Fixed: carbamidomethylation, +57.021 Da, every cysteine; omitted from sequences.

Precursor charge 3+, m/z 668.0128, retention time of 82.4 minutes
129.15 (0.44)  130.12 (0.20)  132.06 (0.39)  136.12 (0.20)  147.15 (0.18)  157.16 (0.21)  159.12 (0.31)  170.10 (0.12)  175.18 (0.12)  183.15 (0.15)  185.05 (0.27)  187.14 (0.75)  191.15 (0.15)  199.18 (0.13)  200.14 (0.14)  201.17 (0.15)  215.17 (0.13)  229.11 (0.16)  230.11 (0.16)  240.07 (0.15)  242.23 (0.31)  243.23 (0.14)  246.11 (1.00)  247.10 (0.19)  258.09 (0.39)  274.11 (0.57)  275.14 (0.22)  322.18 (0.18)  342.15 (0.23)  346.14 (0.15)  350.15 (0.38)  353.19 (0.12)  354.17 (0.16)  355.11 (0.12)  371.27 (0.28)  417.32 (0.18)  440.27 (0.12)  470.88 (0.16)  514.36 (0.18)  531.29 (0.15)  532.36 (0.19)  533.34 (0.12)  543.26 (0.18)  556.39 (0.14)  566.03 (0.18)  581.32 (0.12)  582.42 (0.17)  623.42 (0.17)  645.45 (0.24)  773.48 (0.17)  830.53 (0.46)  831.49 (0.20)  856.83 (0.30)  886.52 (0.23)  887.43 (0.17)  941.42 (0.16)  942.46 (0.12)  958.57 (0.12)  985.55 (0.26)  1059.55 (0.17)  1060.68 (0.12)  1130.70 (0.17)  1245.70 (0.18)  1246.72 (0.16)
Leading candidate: SWQELLDATQGQLDAAKK (near certain)
Modified residues: none | Molecular formula: C87H140N24O30 | Theoretical neutral mass: 2001.0167 Da | Precursor mass error: -0.1 ppm | Backbone bonds with an ion: 12 of 17 | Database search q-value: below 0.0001 | Protein match: Transaldolase (tal, A0QWX9) | Position in protein: 354-371 | Protein's organism: Mycolicibacterium smegmatis | Observed mass: 2001.017 Da
Annotation:
129.15 (0.44)[y1-H2O]  130.12 (0.20)[none]  132.06 (0.39)[none]  136.12 (0.20)[none]  147.15 (0.18)[y1]  157.16 (0.21)[none]  159.12 (0.31)[immonium W]  170.10 (0.12)[none]  175.18 (0.12)[none]  183.15 (0.15)[none]  185.05 (0.27)[none]  187.14 (0.75)[none]  191.15 (0.15)[none]  199.18 (0.13)[none]  200.14 (0.14)[none]  201.17 (0.15)[none]  215.17 (0.13)[none]  229.11 (0.16)[none]  230.11 (0.16)[none]  240.07 (0.15)[none]  242.23 (0.31)[none]  243.23 (0.14)[none]  246.11 (1.00)[a2]  247.10 (0.19)[none]  258.09 (0.39)[none]  274.11 (0.57)[b2]  275.14 (0.22)[none]  322.18 (0.18)[none]  342.15 (0.23)[none]  346.14 (0.15)[none]  350.15 (0.38)[none]  353.19 (0.12)[none]  354.17 (0.16)[y10+++]  355.11 (0.12)[none]  371.27 (0.28)[none]  417.32 (0.18)[y4]  440.27 (0.12)[none]  470.88 (0.16)[none]  514.36 (0.18)[none]  531.29 (0.15)[b4]  532.36 (0.19)[y5]  533.34 (0.12)[none]  543.26 (0.18)[none]  556.39 (0.14)[none]  566.03 (0.18)[y11++]  581.32 (0.12)[none]  582.42 (0.17)[none]  623.42 (0.17)[y12++]  645.45 (0.24)[y6]  773.48 (0.17)[y7]  830.53 (0.46)[y8]  831.49 (0.20)[y8 13C]  856.83 (0.30)[none]  886.52 (0.23)[none]  887.43 (0.17)[none]  941.42 (0.16)[none]  942.46 (0.12)[none]  958.57 (0.12)[y9]  985.55 (0.26)[none]  1059.55 (0.17)[y10]  1060.68 (0.12)[y10 13C]  1130.70 (0.17)[y11]  1245.70 (0.18)[y12]  1246.72 (0.16)[y12 13C]

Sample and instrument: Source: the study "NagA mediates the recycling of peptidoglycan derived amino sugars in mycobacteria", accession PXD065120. The analysed material came from Mycolicibacterium smegmatis. Whole-cell proteomics of Mycobacterium smegmatis wild type and a nagA deletion mutant grown in 7H9 medium to mid-exponential phase. The study asks how loss of the GlcNAc-6-P deacetylase NagA changes cell wall related protein abundance. Conditions of this sample: material: whole cells; medium: Middlebrook 7H9; time: mid-exponential phase (OD600 0.8); genotype: wild type. Digestion enzyme: trypsin. For these measurements the instrument was Orbitrap Fusion. Fragment masses are of low resolution, good to about 0.5 m/z.